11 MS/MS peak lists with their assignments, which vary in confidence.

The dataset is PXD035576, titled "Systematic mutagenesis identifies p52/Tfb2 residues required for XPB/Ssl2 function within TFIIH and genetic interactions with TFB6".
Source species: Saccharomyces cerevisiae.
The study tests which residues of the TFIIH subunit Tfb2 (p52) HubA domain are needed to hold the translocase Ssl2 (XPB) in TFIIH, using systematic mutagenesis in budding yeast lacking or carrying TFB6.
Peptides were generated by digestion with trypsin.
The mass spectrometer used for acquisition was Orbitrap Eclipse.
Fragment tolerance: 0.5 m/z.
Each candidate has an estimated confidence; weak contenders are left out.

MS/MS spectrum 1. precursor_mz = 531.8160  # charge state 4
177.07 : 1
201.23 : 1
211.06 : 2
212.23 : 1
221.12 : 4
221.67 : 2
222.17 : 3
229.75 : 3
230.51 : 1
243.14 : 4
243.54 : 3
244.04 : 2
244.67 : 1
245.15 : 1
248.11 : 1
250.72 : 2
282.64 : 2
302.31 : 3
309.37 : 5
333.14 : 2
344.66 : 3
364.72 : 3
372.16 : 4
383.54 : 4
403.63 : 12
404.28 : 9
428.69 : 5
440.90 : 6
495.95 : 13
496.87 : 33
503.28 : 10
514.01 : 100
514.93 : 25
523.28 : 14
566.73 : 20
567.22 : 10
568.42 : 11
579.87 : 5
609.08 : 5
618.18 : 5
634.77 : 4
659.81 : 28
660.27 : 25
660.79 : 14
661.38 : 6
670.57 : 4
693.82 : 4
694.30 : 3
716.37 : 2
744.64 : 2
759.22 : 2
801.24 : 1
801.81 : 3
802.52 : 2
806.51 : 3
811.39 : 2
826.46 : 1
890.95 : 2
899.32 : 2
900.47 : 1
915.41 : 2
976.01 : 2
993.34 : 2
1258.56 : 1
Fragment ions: 496.87 b9^2+, 659.81 y10^2+, 523.28 b5, 403.63 b8^2+, 567.22 y9^2+, 428.69 y7^2+, 634.77 b11^2+, 806.51 b8, 801.81 y13^2+
Assignment: GKHSIGLIWYLLAREVLR
Confidence: 0.90
Modifications: none; Chemical formula: C100H162N28O23

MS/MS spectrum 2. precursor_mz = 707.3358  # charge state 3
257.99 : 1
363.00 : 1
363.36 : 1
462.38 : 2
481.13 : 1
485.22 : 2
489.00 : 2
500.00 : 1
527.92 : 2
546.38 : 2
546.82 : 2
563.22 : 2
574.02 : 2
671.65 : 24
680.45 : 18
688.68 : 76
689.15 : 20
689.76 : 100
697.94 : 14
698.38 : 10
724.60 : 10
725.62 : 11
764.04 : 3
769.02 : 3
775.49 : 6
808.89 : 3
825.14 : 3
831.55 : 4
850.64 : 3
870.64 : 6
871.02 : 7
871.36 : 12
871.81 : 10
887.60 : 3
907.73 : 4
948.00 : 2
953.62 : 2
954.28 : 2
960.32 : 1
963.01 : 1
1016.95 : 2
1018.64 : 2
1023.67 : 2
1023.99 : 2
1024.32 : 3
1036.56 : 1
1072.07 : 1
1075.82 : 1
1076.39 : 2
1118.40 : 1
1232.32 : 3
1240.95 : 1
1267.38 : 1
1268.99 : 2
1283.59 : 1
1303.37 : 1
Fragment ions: 680.45 b6, 887.60 b16^2+
Assignment: SYSNMPHSVTPSIEQDSLK
Confidence: 0.90
Modifications: none; Chemical formula: C90H142N24O33S; Protein match: malate dehydrogenase (MDH2, A6ZN85); Location: 43-61

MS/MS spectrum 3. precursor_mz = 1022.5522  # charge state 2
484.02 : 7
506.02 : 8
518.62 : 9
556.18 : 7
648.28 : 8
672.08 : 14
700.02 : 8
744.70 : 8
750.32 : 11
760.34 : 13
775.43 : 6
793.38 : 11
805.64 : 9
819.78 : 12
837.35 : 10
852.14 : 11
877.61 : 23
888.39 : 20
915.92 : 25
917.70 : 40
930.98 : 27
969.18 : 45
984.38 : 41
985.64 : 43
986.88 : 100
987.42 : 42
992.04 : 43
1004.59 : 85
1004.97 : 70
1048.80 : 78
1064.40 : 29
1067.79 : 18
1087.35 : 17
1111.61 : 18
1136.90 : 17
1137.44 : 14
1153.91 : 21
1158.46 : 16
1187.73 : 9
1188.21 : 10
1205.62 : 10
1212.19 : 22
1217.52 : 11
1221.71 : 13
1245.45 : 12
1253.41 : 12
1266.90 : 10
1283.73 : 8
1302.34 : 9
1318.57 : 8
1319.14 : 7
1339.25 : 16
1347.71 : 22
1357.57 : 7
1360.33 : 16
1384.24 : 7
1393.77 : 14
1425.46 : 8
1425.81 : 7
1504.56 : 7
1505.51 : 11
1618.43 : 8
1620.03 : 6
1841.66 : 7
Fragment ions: 1111.61 y10-H2O, 750.32 y7, 506.02 y5, 1425.81 b12, 1504.56 y13, 556.18 y10-H2O^2+, 1357.57 y12
Assignment: TLIVLFIDEIHMLMGNGK
Confidence: 0.60
Other candidates: another sequence or form [0.40]

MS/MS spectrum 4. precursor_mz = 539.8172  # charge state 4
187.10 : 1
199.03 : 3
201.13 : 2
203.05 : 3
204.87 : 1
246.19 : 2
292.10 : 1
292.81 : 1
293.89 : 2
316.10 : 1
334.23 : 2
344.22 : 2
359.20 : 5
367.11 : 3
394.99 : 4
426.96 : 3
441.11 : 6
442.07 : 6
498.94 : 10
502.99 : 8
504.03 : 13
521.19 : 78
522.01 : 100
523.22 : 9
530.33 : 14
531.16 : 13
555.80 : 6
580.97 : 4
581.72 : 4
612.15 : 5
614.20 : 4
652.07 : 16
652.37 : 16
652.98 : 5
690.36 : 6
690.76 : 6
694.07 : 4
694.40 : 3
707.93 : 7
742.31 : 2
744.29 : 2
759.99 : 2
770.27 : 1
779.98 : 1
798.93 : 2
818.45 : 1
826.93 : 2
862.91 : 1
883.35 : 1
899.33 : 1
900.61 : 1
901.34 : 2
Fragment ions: 652.07 y16^3+, 555.80 y9^2+, 359.20 y3, 694.07 b12^2+, 203.05 b2
Assignment: SDNVYLKLLVKLYTFLAR
Confidence: 0.90
Modifications: none; Chemical formula: C103H166N24O26; Protein match: Large ribosomal subunit protein eL18B (RPL18B, P0CX50); Location: 21-38

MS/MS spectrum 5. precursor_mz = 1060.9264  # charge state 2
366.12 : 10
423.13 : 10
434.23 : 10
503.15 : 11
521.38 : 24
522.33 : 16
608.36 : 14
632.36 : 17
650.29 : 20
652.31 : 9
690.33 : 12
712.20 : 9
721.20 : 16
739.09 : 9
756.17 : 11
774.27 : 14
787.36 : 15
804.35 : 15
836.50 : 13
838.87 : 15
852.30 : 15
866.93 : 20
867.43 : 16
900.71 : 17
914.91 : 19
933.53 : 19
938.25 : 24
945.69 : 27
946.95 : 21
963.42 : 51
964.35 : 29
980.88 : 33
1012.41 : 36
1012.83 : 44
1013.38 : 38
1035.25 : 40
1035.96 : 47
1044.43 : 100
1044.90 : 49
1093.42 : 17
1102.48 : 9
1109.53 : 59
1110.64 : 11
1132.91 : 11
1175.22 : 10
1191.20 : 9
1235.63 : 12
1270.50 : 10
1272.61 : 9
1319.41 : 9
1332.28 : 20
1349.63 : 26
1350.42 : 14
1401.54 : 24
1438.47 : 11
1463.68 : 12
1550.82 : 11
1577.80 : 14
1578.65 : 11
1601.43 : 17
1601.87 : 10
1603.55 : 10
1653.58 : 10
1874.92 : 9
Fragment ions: 521.38 y5, 650.29 y6, 632.36 y6-H2O, 721.20 y7, 756.17 b7-NH3, 503.15 y5-H2O, 434.23 y4, 1102.48 y11-H2O
Assignment: NDSNNNNNNNGNNAESGETK
Confidence: 0.60
Other candidates: another sequence or form [0.40]

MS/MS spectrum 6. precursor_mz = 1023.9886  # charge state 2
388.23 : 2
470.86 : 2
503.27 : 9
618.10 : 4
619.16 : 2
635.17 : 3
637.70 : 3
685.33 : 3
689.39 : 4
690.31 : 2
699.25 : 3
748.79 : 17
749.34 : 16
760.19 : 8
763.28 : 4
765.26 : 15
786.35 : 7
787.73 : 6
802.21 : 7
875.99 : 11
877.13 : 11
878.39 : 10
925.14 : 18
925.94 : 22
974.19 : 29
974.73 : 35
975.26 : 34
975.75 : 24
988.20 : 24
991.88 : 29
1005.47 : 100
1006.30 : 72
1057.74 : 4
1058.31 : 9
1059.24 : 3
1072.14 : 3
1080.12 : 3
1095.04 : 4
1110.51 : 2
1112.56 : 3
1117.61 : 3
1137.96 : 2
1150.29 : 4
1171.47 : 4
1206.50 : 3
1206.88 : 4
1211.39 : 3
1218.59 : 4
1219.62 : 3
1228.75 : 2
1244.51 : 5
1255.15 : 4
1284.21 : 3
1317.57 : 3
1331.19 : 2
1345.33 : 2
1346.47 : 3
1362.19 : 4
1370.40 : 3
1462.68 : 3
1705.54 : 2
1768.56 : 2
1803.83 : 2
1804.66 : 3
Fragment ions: 875.99 b9, 1058.31 y11 or b11-H2O, 786.35 y8, 1244.51 b13-NH3, 1171.47 y12, 1462.68 b15, 699.25 y7
Assignment: NELNGSSSSLSNASNGANVPK
Confidence: 0.90
Modifications: none; Chemical formula: C81H135N27O35; Protein match: RQC trigger complex subunit RQT4 (RQT4, P36119); Location: 235-255

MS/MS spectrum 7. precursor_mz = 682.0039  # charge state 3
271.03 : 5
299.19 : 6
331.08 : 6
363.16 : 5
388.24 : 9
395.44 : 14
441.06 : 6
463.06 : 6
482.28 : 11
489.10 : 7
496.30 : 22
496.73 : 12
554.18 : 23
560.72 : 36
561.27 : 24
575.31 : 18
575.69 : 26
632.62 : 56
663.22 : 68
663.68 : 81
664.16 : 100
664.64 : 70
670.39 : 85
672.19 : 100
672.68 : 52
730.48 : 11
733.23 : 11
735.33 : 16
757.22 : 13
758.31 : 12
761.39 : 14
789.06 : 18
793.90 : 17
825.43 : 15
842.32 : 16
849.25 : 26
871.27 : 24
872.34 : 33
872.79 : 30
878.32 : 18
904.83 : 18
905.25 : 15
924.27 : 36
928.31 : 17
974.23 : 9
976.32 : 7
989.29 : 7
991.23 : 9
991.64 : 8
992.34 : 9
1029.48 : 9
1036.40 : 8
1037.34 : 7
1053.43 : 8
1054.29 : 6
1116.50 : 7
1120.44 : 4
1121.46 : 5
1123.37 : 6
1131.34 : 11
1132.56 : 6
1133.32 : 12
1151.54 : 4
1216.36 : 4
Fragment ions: 672.19 y12^2+, 496.30 y4, 928.31 b11, 735.33 y6-H2O, 842.32 y16^2+, 1029.48 y8, 1116.50 y9
Assignment: TDGSAPGDAGVSYLTRYVSK
Confidence: 0.90
Modifications: none; Chemical formula: C88H138N24O32; Protein match: Mitochondrial import receptor subunit TOM40 (TOM40, P23644); Location: 220-239

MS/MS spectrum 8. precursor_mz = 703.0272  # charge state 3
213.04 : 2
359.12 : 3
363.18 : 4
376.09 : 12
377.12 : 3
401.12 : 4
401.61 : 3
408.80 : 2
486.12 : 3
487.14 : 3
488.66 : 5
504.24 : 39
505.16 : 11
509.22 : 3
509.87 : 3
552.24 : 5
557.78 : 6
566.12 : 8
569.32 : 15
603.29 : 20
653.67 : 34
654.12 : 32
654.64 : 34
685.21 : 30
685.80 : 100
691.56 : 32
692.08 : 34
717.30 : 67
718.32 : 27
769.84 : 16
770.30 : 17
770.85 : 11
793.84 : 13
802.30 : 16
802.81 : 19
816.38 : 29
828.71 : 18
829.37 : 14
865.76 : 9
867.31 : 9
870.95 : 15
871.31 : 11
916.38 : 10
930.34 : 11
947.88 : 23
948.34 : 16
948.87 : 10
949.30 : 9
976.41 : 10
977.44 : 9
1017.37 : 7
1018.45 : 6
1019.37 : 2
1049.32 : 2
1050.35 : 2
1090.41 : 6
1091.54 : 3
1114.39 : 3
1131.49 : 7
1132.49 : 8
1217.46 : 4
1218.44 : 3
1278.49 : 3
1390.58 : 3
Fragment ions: 717.30 y6, 504.24 y4, 816.38 y7, 718.32 y6 M+1, 947.88 y16^2+, 603.29 y5, 802.81 b14^2+, 770.30 y13^2+, 569.32 b5, 829.37 b7, 793.84 b14-NH3^2+ or b14-H2O^2+, 376.09 y3, 930.34 y8, 505.16 y4 M+1, 976.41 b8, 566.12 y10^2+, 1017.37 y9, 1131.49 y10, 1018.45 y9 M+1, 1090.41 b9, 488.66 b8^2+, 552.24 b5-NH3, 509.22 y9^2+, 377.12 y3 M+1, 487.14 y4-NH3, 1278.49 y11, 1390.58 b12, 1091.54 b9 M+1, 486.12 y4-H2O, 408.80 y7^2+, 213.04 b2
Assignment: VLKNNPYFNSNVNVQNSR
Confidence: 0.99
Modifications: none; Chemical formula: C91H143N29O29; Protein match: RNA polymerase II transcription factor B subunit 3 (TFB3, Q03290); Location: 233-250

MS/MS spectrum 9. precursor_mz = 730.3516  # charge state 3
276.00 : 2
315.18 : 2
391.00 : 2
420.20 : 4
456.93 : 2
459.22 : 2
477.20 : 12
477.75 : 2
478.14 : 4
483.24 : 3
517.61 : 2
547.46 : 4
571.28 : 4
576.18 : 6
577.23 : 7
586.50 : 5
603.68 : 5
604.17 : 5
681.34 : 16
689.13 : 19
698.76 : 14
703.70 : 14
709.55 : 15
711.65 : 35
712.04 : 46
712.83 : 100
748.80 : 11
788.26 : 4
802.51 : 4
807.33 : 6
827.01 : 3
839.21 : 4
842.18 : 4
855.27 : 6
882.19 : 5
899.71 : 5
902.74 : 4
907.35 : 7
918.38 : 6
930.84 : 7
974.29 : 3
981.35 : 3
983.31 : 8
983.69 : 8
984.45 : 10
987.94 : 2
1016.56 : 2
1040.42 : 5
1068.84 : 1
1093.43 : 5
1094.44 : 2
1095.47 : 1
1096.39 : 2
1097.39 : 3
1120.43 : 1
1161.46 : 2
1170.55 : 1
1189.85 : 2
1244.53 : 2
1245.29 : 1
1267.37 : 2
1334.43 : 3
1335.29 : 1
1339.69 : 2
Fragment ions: 983.31 y7, 577.23 y4, 855.27 y6, 603.68 b10^2+, 1093.43 b9, 981.35 y15^2+, 1096.39 y8, 1094.44 b9 M+1
Assignment: QVLDMTYELIQFMWDTR
Confidence: 0.90
Modifications: none; Chemical formula: C99H149N23O29S2

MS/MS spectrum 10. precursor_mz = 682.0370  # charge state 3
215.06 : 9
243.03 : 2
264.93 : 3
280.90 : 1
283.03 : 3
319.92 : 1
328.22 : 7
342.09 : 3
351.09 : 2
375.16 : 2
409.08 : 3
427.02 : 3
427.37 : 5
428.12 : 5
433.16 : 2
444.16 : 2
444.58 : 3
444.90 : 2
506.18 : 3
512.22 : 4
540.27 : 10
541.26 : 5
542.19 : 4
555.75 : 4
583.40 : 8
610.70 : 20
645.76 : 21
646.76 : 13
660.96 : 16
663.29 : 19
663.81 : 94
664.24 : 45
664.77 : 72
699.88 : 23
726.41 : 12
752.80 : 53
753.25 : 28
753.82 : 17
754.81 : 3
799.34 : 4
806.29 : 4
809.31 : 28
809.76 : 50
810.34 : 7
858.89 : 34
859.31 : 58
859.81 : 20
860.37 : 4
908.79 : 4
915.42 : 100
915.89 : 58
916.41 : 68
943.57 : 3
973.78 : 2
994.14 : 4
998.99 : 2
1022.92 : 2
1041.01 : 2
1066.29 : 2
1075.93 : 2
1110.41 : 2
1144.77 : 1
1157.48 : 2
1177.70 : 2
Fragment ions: 915.89 y16^2+, 859.31 y15^2+, 752.80 y13^2+, 809.76 y14^2+, 610.70 y16^3+, 540.27 b5, 215.06 b2, 328.22 b3, 427.37 b4, 506.18 y5, 444.16 y8^2+, 375.16 y4
Assignment: TLIVLFIDEIHMLMGNGK
Confidence: 0.90
Modifications: none; Chemical formula: C93H154N22O25S2; Protein match: Heat shock protein 104 (HSP104, P31539); Location: 277-294

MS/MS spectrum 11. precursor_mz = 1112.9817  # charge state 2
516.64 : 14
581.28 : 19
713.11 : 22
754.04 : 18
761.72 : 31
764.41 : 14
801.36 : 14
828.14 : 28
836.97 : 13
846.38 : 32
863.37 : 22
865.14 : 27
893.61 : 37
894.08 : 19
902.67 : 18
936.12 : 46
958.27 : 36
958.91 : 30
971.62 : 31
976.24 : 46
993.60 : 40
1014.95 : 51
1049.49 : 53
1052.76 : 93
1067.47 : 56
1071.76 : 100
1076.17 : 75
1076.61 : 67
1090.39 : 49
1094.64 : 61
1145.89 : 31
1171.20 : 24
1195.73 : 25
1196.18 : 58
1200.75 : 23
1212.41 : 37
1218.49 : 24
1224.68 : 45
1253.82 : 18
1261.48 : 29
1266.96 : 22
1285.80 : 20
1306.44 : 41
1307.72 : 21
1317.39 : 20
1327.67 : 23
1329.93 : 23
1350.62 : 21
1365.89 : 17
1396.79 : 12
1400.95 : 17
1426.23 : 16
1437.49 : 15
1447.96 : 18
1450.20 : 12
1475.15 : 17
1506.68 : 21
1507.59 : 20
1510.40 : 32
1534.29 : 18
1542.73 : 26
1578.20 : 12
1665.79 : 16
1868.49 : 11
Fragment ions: 1200.75 b11, 1317.39 y10, 1437.49 y11-NH3
Assignment: EAVGAEVDHYESC[+57.0215]NFDINR
Confidence: 0.40
Other candidates: another sequence or form [0.60]